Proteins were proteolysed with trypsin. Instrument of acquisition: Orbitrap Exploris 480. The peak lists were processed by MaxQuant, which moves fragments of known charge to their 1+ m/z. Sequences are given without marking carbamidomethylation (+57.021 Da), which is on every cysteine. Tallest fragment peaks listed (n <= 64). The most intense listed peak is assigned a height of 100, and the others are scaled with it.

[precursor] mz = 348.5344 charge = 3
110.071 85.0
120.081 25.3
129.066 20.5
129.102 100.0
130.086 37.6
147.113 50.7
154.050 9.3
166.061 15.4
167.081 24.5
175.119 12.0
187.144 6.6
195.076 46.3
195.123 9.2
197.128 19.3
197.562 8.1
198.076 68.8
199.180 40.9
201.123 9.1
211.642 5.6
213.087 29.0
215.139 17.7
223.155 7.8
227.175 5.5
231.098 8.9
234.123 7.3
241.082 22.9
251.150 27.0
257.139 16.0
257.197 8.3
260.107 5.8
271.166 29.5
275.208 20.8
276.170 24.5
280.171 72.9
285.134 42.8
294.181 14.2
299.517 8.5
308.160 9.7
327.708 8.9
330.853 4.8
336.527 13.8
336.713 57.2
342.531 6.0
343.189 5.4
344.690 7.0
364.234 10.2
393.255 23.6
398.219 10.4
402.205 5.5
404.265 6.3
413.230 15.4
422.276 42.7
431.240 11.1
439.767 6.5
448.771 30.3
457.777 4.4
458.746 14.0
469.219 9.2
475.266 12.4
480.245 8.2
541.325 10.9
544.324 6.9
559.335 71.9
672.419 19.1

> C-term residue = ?
Lysine, written K.

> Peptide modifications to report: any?
No, nothing to report.

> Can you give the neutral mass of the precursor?
1042.581 Da; that is (m/z − 1.00728) times 3.

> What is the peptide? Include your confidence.
1. EEIIHFKK [0.99]

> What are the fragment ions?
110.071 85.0 Imm-H
120.081 25.3 Imm-F
129.066 20.5 n/a
129.102 100.0 y(1)-H2O
130.086 37.6 y(1)-NH3
147.113 50.7 y(1)
154.050 9.3 n/a
166.061 15.4 n/a
167.081 24.5 n/a
175.119 12.0 n/a
187.144 6.6 n/a
195.076 46.3 n/a
195.123 9.2 n/a
197.128 19.3 n/a
197.562 8.1 n/a
198.076 68.8 n/a
199.180 40.9 internal-II-CO
201.123 9.1 n/a
211.642 5.6 y(3)++
213.087 29.0 n/a
215.139 17.7 n/a
223.155 7.8 internal-IH-CO
227.175 5.5 internal-II
231.098 8.9 a(2)
234.123 7.3 n/a
241.082 22.9 b(2)-H2O
251.150 27.0 internal-IH
257.139 16.0 internal-HF-CO
257.197 8.3 y(2)-H2O
260.107 5.8 n/a
271.166 29.5 n/a
275.208 20.8 y(2)
276.170 24.5 internal-FK
280.171 72.9 y(4)++
285.134 42.8 internal-HF
294.181 14.2 n/a
299.517 8.5 n/a
308.160 9.7 n/a
327.708 8.9 n/a
330.853 4.8 n/a
336.527 13.8 n/a
336.713 57.2 y(5)++
342.531 6.0 prec-H2O+++
343.189 5.4 n/a
344.690 7.0 n/a
364.234 10.2 internal-IIH
393.255 23.6 y(6)++
398.219 10.4 internal-IHF
402.205 5.5 n/a
404.265 6.3 y(3)-H2O
413.230 15.4 internal-HFK
422.276 42.7 y(3)
431.240 11.1 n/a
439.767 6.5 n/a
448.771 30.3 y(7)-H2O++
457.777 4.4 y(7)++
458.746 14.0 n/a
469.219 9.2 n/a
475.266 12.4 n/a
480.245 8.2 n/a
541.325 10.9 y(4)-H2O
544.324 6.9 n/a
559.335 71.9 y(4)
672.419 19.1 y(5)

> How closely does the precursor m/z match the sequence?
The calculated m/z is 348.5343, so the error is +0.2 ppm.

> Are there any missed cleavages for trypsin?
1, C-terminal to K7.

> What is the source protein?
DNA repair protein RAD50 (RAD50, Q92878), residues 1083 to 1090.